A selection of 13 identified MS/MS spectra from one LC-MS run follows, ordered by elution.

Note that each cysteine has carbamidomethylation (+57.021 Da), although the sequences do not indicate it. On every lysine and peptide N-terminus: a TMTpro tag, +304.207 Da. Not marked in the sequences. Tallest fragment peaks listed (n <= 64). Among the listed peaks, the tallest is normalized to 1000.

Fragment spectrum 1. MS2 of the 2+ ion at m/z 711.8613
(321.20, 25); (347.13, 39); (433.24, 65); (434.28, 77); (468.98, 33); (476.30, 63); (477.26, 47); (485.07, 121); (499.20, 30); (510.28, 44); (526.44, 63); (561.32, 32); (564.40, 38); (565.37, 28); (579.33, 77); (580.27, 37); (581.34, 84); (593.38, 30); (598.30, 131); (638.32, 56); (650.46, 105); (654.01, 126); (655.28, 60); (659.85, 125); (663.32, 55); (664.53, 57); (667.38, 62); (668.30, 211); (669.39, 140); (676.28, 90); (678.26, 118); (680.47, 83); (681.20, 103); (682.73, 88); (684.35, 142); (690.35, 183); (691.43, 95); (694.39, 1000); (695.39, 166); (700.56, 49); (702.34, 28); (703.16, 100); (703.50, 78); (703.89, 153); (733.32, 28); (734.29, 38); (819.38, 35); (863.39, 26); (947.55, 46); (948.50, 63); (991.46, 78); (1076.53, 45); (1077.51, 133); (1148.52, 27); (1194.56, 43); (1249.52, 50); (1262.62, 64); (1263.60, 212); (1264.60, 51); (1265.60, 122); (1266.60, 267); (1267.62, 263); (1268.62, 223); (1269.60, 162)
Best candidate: QQEQEEATR - good
Taxon: Streptomyces formicae | Observed mass: 1421.708 Da
Marked peaks:
* 347.13 = y(3)
* 476.30 = y(4)
* 733.32 = y(6)
* 433.24 = b(1)
* 561.32 = b(2)
* 690.35 = b(3)
* 947.55 = b(5)
* 1076.53 = b(6)
* 703.16 = precursor-H2O++
* 691.43 = b(3) isotope

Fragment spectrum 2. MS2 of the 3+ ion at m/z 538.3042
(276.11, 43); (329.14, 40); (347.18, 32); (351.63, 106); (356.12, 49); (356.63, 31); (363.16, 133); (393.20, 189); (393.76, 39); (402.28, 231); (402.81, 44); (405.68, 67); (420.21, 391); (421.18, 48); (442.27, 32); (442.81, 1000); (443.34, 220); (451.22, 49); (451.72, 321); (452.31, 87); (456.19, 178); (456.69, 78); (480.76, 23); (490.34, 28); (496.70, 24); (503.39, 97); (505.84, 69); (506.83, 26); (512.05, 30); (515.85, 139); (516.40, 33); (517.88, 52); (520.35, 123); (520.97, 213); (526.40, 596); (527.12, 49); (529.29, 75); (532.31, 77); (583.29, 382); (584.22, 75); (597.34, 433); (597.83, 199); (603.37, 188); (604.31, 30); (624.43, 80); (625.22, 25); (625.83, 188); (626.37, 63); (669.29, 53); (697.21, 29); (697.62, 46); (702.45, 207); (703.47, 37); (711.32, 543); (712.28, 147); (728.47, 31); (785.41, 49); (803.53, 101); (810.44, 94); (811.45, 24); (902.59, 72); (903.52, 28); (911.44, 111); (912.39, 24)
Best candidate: GAGLVTVQYGSTR - firm
Taxon: Streptomyces formicae | Observed mass: 1611.891 Da
Marked peaks:
* 276.11 = y(2)
* 363.16 = y(3)
* 420.21 = y(4)
* 583.29 = y(5)
* 711.32 = y(6)
* 356.12 = y(6)++
* 810.44 = y(7)
* 405.68 = y(7)++
* 911.44 = y(8)
* 456.19 = y(8)++
* 505.84 = y(9)++
* 490.34 = b(3)
* 603.37 = b(4)
* 702.45 = b(5)
* 803.53 = b(6)
* 902.59 = b(7)
* 451.72 = b(7)++
* 515.85 = b(8)++
* 597.34 = b(9)++
* 625.83 = b(10)++
* 393.20 = b(6)-H2O++
* 442.81 = b(7)-H2O++
* 402.28 = b(6)++ or y(4)-H2O
* 421.18 = y(4) isotope
* 584.22 = y(5) isotope
* 604.31 = b(4) isotope
* 703.47 = b(5) isotope
* 712.28 = y(6) isotope
* 811.45 = y(7) isotope
* 903.52 = b(7) isotope
* 912.39 = y(8) isotope

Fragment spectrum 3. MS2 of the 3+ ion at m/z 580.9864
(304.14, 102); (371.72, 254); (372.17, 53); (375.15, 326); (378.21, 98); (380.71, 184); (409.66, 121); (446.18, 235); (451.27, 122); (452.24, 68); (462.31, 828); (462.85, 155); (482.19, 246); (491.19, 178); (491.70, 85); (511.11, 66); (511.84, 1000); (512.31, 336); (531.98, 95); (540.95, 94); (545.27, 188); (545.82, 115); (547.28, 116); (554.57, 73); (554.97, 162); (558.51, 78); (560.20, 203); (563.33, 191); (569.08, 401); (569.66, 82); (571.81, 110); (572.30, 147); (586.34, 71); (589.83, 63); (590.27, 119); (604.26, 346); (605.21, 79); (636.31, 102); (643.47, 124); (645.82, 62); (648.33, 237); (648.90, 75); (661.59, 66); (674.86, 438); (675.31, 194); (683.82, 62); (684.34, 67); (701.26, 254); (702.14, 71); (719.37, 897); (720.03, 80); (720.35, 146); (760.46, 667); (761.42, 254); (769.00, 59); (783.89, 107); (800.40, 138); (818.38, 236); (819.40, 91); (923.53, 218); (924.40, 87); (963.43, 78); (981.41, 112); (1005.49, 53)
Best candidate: IVGSVYVDGTAAER - firm
Taxon: Streptomyces formicae | Observed mass: 1739.937 Da
Marked peaks:
* 304.14 = y(2)
* 375.15 = y(3)
* 446.18 = y(4)
* 547.28 = y(5)
* 604.26 = y(6)
* 818.38 = y(8)
* 409.66 = y(8)++
* 981.41 = y(9)
* 491.19 = y(9)++
* 540.95 = y(10)++
* 760.46 = b(5)
* 923.53 = b(6)
* 462.31 = b(6)++
* 511.84 = b(7)++
* 569.08 = b(8)++
* 648.33 = b(10)++
* 683.82 = b(11)++
* 783.89 = b(13)++
* 586.34 = y(6)-H2O
* 701.26 = y(7)-H2O
* 800.40 = y(8)-H2O
* 963.43 = y(9)-H2O
* 643.47 = b(4)-H2O
* 674.86 = b(11)-H2O++
* 719.37 = y(7) or b(12)++
* 605.21 = y(6) isotope
* 702.14 = y(7)-H2O isotope
* 761.42 = b(5) isotope
* 819.40 = y(8) isotope
* 924.40 = b(6) isotope

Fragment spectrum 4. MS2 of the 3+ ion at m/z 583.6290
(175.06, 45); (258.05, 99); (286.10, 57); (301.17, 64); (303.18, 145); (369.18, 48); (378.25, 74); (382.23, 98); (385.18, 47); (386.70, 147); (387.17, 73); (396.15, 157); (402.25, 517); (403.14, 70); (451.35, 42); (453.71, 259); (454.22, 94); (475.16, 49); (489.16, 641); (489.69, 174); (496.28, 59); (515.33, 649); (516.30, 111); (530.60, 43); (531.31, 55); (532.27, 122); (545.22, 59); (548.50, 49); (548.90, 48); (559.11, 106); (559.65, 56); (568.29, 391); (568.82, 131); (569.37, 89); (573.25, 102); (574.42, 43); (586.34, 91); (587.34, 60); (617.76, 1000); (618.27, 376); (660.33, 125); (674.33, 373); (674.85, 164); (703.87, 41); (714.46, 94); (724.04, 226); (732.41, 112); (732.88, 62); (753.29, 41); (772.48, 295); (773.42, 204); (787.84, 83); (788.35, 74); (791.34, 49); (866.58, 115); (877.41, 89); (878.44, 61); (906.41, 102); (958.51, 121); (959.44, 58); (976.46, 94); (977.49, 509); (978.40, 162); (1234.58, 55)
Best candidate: DMYYVIQYGHR - good
Taxon: Streptomyces formicae | Observed mass: 1747.865 Da
Marked peaks:
* 175.06 = y(1)
* 369.18 = y(3)
* 532.27 = y(4)
* 660.33 = y(5)
* 387.17 = y(6)++
* 714.46 = b(3)
* 877.41 = b(4)
* 976.46 = b(5)
* 489.16 = b(5)++
* 545.22 = b(6)++
* 787.84 = b(10)++
* 515.33 = y(4)-NH3
* 958.51 = b(5)-H2O
* 516.30 = y(4)-NH3 isotope
* 878.44 = b(4) isotope
* 959.44 = b(5)-H2O isotope

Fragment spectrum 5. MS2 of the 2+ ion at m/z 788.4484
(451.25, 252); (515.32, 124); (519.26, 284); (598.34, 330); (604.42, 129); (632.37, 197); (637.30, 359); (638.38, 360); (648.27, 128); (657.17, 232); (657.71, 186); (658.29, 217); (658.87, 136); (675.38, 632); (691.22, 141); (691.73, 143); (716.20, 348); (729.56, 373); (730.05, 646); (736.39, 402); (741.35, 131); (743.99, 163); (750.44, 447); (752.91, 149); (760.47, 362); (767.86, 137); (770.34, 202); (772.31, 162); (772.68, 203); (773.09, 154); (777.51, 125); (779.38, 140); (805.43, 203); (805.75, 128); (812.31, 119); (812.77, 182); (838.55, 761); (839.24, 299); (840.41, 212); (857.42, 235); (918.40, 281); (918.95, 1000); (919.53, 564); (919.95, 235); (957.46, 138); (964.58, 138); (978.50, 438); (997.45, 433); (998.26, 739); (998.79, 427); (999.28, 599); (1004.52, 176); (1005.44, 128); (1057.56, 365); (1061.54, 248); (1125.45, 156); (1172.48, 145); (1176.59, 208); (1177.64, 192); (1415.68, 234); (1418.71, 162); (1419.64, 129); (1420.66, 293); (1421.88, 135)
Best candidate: VDSLSGDFK - good
Taxon: Streptomyces formicae | Observed mass: 1574.882 Da
Marked peaks:
* 451.25 = y(1)
* 598.34 = y(2)
* 770.34 = y(4)
* 857.42 = y(5)
* 1057.56 = y(7)
* 1172.48 = y(8)
* 519.26 = b(2)
* 978.50 = b(7)
* 1125.45 = b(8)
* 779.38 = precursor-H2O++

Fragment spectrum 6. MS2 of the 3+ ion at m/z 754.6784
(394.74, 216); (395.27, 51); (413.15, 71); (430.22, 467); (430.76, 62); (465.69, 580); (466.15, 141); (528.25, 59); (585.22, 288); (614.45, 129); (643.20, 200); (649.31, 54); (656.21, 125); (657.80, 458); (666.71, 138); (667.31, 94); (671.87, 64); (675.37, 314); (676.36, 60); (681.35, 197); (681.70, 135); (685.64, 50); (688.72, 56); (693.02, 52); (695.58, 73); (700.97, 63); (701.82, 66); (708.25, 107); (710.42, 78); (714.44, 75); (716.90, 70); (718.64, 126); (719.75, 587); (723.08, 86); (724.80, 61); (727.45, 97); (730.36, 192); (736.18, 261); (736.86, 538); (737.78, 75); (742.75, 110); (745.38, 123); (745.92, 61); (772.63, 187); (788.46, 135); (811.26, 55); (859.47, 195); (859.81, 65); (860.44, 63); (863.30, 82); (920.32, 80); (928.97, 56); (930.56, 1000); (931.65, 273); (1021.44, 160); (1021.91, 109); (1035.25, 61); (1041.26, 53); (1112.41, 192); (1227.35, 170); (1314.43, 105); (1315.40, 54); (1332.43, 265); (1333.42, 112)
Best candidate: LDAALAAPEADGDPEDDADS - good
Taxon: Streptomyces formicae | Observed mass: 2261.013 Da
Marked peaks:
* 863.30 = y(8)
* 920.32 = y(9)
* 1035.25 = y(10)
* 1332.43 = y(13)
* 675.37 = b(4)
* 788.46 = b(5)
* 394.74 = b(5)++
* 859.47 = b(6)
* 430.22 = b(6)++
* 930.56 = b(7)
* 465.69 = b(7)++
* 614.45 = b(10)++
* 671.87 = b(11)++
* 1021.44 = b(18)++
* 1314.43 = y(13)-H2O
* 676.36 = b(4) isotope
* 931.65 = b(7) isotope
* 1315.40 = y(13)-H2O isotope
* 1333.42 = y(13) isotope

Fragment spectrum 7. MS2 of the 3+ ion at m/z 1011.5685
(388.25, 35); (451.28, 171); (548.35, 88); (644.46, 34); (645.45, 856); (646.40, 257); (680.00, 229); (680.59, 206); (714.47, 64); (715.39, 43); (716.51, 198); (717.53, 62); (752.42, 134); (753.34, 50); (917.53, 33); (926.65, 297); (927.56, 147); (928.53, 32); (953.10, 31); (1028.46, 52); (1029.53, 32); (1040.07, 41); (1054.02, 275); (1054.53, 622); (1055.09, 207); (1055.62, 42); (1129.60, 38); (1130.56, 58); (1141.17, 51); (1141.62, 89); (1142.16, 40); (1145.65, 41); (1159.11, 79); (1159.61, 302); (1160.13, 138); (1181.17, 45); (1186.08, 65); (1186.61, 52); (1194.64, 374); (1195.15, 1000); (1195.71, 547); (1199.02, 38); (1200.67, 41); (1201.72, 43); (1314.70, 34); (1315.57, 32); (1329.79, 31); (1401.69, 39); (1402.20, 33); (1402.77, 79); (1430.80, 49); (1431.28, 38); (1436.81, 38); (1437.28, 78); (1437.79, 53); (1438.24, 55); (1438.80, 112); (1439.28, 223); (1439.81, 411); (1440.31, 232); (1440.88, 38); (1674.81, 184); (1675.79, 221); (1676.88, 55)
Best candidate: AFNDYLTANSSADKPIAPPK - firm
Taxon: Streptomyces formicae | Observed mass: 3031.684 Da
Marked peaks:
* 451.28 = y(1)
* 548.35 = y(2)
* 645.45 = y(3)
* 716.51 = y(4)
* 926.65 = y(6)
* 680.00 = y(7)++
* 917.53 = y(12)++
* 1141.62 = y(16)++
* 752.42 = b(4)
* 1028.46 = b(6)
* 1129.60 = b(7)
* 1200.67 = b(8)
* 1314.70 = b(9)
* 1401.69 = b(10)
* 1674.81 = b(13)
* 1054.53 = b(14)++
* 1159.61 = b(16)++
* 1194.64 = b(17)++
* 646.40 = y(3) isotope
* 717.53 = y(4) isotope
* 753.34 = b(4) isotope
* 927.56 = y(6) isotope
* 1029.53 = b(6) isotope
* 1315.57 = b(9) isotope
* 1675.79 = b(13) isotope

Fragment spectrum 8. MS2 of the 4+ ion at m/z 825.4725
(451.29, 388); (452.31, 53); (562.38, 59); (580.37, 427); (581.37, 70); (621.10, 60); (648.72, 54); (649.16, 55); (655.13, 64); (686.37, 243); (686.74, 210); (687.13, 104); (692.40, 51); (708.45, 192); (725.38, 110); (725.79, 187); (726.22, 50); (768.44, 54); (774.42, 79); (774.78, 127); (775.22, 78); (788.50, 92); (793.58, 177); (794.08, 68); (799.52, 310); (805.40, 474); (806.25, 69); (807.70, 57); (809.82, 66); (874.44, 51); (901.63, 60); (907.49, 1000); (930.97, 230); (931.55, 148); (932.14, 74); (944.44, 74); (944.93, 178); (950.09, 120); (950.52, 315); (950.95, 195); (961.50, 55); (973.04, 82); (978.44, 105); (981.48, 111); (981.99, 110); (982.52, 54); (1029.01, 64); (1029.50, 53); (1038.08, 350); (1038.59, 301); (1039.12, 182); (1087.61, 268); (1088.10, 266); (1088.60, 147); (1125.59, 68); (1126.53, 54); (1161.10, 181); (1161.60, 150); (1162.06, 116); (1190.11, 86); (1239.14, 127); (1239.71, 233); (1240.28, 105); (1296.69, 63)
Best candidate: VLISAPAKDEDITIVM[Oxidation]GVNQEK - firm
Taxon: Streptomyces formicae | Observed mass: 3297.861 Da
Marked peaks:
* 451.29 = y(1)
* 580.37 = y(2)
* 708.45 = y(3)
* 978.44 = y(6)
* 1125.59 = y(7)
* 788.50 = b(5)
* 874.44 = b(11)++
* 930.97 = b(12)++
* 981.48 = b(13)++
* 1038.08 = b(14)++
* 1087.61 = b(15)++
* 1161.10 = b(16)++
* 1190.11 = b(17)++
* 1239.14 = b(18)++
* 562.38 = y(2)-H2O
* 961.50 = y(6)-NH3
* 805.40 = y(16)+++ or y(4)-NH3
* 452.31 = y(1) isotope
* 581.37 = y(2) isotope
* 1126.53 = y(7) isotope

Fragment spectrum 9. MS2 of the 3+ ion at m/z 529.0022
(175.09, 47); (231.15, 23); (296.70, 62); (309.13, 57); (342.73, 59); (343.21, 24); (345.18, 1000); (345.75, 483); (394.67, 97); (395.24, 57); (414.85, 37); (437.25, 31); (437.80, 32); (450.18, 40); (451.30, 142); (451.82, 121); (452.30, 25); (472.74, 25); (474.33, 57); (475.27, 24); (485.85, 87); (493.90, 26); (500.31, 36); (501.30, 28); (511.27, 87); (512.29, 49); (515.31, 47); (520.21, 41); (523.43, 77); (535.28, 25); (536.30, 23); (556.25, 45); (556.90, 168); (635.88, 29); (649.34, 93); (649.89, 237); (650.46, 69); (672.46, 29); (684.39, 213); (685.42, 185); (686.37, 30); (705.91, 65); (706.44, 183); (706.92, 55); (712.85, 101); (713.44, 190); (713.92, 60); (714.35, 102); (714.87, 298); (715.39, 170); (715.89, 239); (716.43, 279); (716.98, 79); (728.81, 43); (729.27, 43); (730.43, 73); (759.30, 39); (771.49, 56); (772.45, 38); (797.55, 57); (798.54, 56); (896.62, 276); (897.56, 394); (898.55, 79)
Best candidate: RLDVIPIWLR - firm
Taxon: Streptomyces formicae | Observed mass: 1583.985 Da
Marked peaks:
* 175.09 = y(1)
* 474.33 = y(3)
* 684.39 = y(5)
* 342.73 = y(5)++
* 797.55 = y(6)
* 896.62 = y(7)
* 345.18 = b(3)++
* 394.67 = b(4)++
* 451.30 = b(5)++
* 649.89 = b(8)++
* 706.44 = b(9)++
* 771.49 = b(4)-NH3
* 475.27 = y(3) isotope

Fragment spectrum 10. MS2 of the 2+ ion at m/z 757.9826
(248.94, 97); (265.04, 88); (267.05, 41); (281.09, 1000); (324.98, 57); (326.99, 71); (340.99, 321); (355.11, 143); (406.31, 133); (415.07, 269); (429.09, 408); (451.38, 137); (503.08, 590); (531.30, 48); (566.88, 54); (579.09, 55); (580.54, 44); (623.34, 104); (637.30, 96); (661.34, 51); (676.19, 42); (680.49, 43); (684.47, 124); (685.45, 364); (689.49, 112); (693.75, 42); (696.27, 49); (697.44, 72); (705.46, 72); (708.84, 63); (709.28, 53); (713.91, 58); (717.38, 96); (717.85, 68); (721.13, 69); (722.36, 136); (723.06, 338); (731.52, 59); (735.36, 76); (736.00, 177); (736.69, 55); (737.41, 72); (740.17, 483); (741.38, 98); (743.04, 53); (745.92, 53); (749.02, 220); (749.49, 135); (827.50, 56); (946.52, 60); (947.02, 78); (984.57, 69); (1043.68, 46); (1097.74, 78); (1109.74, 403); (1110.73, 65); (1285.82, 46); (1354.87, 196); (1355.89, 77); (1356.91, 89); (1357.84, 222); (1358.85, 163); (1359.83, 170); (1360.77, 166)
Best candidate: TPLNSLLILAR - good
Taxon: Streptomyces formicae | Observed mass: 1513.951 Da
Marked peaks:
* 1109.74 = y(10)
* 406.31 = b(1)
* 503.08 = b(2)
* 1043.68 = b(7)
* 680.49 = y(6)-H2O
* 749.02 = precursor-H2O++
* 1110.73 = y(10) isotope

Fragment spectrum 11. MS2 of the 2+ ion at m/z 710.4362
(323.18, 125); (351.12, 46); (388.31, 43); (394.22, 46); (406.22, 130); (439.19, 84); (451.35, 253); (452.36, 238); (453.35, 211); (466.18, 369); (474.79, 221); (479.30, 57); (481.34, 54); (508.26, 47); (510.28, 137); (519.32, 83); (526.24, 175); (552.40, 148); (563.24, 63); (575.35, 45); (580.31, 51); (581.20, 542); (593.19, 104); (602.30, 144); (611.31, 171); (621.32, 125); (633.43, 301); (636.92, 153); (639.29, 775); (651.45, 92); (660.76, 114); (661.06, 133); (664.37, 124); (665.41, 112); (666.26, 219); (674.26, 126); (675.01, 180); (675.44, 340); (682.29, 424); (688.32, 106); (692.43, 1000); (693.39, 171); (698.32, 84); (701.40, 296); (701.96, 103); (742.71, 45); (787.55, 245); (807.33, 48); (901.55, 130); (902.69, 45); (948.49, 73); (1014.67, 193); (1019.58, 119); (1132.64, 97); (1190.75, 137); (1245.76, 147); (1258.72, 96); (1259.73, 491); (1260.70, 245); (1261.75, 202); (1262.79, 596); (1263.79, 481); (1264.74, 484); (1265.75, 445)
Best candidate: TLNPFAALLR - good
Taxon: Streptomyces formicae | Observed mass: 1418.858 Da
Marked peaks:
* 787.55 = y(7)
* 394.22 = y(7)++
* 901.55 = y(8)
* 451.35 = y(8)++
* 1014.67 = y(9)
* 406.22 = b(1)
* 519.32 = b(2)
* 633.43 = b(3)
* 948.49 = b(6)
* 1019.58 = b(7)
* 1132.64 = b(8)
* 1245.76 = b(9)
* 701.40 = precursor-H2O++
* 902.69 = y(8) isotope

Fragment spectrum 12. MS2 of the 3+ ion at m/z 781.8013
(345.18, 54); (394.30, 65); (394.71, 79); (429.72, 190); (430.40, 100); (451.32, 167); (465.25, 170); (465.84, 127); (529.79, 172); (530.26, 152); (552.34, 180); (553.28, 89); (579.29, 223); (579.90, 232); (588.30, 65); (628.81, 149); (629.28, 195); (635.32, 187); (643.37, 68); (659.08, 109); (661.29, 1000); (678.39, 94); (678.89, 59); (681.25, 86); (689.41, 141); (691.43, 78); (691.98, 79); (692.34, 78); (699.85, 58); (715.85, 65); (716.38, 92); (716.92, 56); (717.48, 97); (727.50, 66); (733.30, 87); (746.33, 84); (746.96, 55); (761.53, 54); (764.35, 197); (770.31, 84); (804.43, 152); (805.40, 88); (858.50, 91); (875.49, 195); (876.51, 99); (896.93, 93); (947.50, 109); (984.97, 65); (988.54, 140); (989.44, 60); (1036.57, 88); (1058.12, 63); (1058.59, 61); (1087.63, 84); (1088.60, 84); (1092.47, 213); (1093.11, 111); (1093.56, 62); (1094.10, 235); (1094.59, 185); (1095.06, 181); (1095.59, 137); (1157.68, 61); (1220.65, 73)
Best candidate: ALVQAAAEVVVLADHTK - firm
Observed mass: 2342.382 Da
Marked peaks:
* 451.32 = y(1)
* 552.34 = y(2)
* 689.41 = y(3)
* 345.18 = y(3)++
* 804.43 = y(4)
* 875.49 = y(5)
* 988.54 = y(6)
* 1087.63 = y(7)
* 643.37 = y(9)++
* 588.30 = b(3)
* 716.38 = b(4)
* 858.50 = b(6)
* 1058.59 = b(8)
* 529.79 = b(8)++
* 1157.68 = b(9)
* 579.29 = b(9)++
* 628.81 = b(10)++
* 678.39 = b(11)++
* 947.50 = b(16)++
* 761.53 = b(13)-H2O++
* 805.40 = y(4) isotope
* 876.51 = y(5) isotope
* 989.44 = y(6) isotope

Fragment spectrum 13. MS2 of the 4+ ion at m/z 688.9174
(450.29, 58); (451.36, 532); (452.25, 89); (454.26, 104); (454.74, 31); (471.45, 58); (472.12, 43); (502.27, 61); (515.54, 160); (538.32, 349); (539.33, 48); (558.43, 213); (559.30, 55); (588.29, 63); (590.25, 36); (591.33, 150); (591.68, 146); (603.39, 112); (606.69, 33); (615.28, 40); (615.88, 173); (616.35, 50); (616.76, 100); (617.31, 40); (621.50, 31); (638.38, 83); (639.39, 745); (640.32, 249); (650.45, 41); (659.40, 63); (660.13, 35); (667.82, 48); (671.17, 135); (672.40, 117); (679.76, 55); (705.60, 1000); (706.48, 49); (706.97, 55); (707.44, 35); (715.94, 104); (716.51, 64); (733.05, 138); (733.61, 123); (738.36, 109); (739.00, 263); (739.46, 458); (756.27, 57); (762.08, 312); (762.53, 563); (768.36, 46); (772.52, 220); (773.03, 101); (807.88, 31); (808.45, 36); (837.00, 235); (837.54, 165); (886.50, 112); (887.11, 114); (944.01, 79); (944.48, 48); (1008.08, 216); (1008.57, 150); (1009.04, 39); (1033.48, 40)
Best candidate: VHVPGLPLLSLIEVDQVTSK - firm
Taxon: Streptomyces formicae | Observed mass: 2751.640 Da
Marked peaks:
* 451.36 = y(1)
* 538.32 = y(2)
* 639.39 = y(3)
* 738.36 = y(4)
* 762.08 = y(11)++
* 454.26 = b(6)++
* 615.88 = b(9)++
* 659.40 = b(10)++
* 715.94 = b(11)++
* 772.52 = b(12)++
* 837.00 = b(13)++
* 886.50 = b(14)++
* 944.01 = b(15)++
* 1008.08 = b(16)++
* 452.25 = y(1) isotope
* 539.33 = y(2) isotope

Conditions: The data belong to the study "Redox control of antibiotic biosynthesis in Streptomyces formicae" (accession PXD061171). Organism(s): Streptomyces formicae. Sample details: material: whole-cell biomass; medium: SFM agar; time: 5 days growth. Digestion: trypsin. Fragmentation was carried out by CID, with Orbitrap Eclipse as the instrument. Low-resolution MS/MS; allow 0.5 m/z on fragment masses.